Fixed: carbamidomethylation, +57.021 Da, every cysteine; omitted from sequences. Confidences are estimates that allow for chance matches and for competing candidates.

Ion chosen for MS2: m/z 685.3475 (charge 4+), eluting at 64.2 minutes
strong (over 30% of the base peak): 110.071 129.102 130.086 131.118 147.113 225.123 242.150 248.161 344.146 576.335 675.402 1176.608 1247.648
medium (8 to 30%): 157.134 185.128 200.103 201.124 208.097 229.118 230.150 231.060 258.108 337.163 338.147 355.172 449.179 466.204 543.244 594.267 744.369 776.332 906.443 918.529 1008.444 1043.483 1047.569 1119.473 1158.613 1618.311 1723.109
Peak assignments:
248.161 y2+
242.150 b2+
1247.648 y11+
576.335 y5+
129.102 y1-H2O+
147.113 y1+
344.146 int. LDD
1176.608 y10+
110.071 immonium H
225.123 b2-NH3+
130.086 y1-NH3+
675.402 y6+
157.134 int. AL-CO
906.443 b8+
338.147 int. EAH
918.529 y8+
466.204 int. QEAH
200.103 int. QA
1047.569 y9+
201.124 int. LD-CO
230.150 y2-H2O+
231.060 int. DD
185.128 int. AL
258.108 int. QE
337.163 int. AHQ
229.118 int. LD
Sequences that fit:
1. LQEAHQQALDDLQAEEDKVNTLTK at M+1 | 90%
Mods: none
Theoretical neutral mass: 2736.3566 Da
Share of listed intensity explained: 73%
Cleavages seen: 10 of 23
Source protein: Myosin-7 (MYH7, P12883)
Residues: 999-1022
Taxon: Homo sapiens
Precursor neutral mass: 2737.361 Da (M+1 peak)
Order not shown by the fragments: L1-Q2, E3-A8, L9-Q13, D17-K18, N20-L22

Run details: Sampled organism(s): Homo sapiens. The sample: clinical group: histologically normal; time: adult; material: heart; extract: basic reversed-phase peptide fractionation; method: basic reversed-phase fractionation, LTQ Orbitrap Elite; fraction: 14. The experiment used HCD for fragmentation.